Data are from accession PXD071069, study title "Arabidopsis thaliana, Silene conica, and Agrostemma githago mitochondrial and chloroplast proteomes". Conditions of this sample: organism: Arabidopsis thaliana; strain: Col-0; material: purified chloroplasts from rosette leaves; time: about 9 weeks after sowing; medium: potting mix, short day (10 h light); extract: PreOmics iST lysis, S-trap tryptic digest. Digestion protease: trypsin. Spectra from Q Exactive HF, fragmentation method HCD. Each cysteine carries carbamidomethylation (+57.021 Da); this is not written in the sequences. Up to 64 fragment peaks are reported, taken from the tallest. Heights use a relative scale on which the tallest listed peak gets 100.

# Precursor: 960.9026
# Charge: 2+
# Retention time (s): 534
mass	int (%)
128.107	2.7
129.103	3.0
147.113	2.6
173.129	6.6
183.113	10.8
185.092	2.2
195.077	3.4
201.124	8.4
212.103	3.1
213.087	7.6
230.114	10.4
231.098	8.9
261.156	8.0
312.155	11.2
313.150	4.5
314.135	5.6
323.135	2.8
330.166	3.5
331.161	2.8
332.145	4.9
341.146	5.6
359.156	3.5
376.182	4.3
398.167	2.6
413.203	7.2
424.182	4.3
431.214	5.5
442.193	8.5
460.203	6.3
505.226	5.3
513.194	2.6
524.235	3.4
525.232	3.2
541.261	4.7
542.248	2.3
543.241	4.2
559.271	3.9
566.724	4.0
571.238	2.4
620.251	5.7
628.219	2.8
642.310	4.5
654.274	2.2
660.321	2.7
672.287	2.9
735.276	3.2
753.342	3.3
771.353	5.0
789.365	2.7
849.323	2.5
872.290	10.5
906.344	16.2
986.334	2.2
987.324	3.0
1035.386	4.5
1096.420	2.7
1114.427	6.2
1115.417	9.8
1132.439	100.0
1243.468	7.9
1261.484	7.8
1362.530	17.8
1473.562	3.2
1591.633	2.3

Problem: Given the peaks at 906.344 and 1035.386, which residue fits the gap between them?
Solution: Here the gap is 129.042, a match for glutamate (E) with its residue mass of 129.043.

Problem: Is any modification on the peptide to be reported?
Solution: Nope.

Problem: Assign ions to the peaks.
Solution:
1132.44	y10
1362.53	y12
906.34	y8
312.16	b3-H2O
183.11	b2-H2O
230.11	internal-TQ
1115.42	y10-NH3
231.10	internal-TE
201.12	b2
261.16	y2
1243.47	y11-H2O
1261.48	y11
213.09	internal-TE-H2O
413.20	b4-H2O
173.13	a2
460.20	internal-TETQ
1114.43	y10-H2O
620.25	y5
314.14	internal-TET-H2O
431.21	b4
505.23	y4
771.35	b7-H2O
332.15	internal-TET
541.26	b5-H2O
313.15	internal-TQT-H2O
1035.39	y9
642.31	b6-H2O
376.18	y3
566.72	y10 2+
559.27	b5
359.16	y3-NH3
330.17	b3
1473.56	y13-NH3
735.28	y6
212.10	internal-TQ-H2O
129.10	y1-H2O
331.16	internal-TQT
628.22	internal-PEGNDD
660.32	b6
789.37	b7
147.11	y1
398.17	internal-PEGN
513.19	internal-PEGND
849.32	y7
1591.63	y14
542.25	b5-NH3

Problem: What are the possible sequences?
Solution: VTETQTEPEGNDDEDNK (almost certain)

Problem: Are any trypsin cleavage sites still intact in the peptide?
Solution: Missed cleavages: none.

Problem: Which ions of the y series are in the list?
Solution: y1, y2, y3, y4, y5, y6, y7, y8, y9, y10, y11, y12 and y14.

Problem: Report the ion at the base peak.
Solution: m/z 1132.439 = y10; the last 10 residues (PEGNDDEDNK), charge 1+.

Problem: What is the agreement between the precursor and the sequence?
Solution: Error +2.0 ppm vs. calculated m/z 960.9007.